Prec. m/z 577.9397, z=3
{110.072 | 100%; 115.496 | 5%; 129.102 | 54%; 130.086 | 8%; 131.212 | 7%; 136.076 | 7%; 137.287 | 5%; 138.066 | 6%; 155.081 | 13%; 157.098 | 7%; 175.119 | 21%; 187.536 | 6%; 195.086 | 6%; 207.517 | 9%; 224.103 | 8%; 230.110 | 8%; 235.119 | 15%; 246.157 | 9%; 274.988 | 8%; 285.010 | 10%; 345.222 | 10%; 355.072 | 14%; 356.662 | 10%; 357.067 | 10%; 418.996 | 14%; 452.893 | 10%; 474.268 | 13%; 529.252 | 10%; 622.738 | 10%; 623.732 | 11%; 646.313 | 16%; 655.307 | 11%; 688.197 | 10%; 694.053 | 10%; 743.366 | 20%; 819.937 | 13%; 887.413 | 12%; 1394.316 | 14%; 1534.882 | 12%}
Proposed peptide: HPSHSTTPSGPGDEVAR (0.99)
Calculated monoisotopic mass: 1730.7972 Da
Bond coverage: 9 of 16
Protein: Arfaptin-2 (ARFIP2, P53365)
Location: 70-86
Neutral mass: 1730.797 Da
Peak labels:
110.072	imm. H
175.119	y1
743.366	y7
646.313	y6
235.119	b2
155.081	int GP
474.268	y4
887.413	y9
345.222	y3
246.157	y2
230.110	b4^2

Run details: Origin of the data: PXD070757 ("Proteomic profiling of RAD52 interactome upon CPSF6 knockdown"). The biological material was derived from Homo sapiens. Conditions of this sample: strain: HEK293T; material: cells; treatment: RAD52-FLAG bait; extract: anti-FLAG immunoprecipitation. Enzymatic digestion was performed using trypsin. The instrument in this experiment was Q Exactive; ions were fragmented by HCD.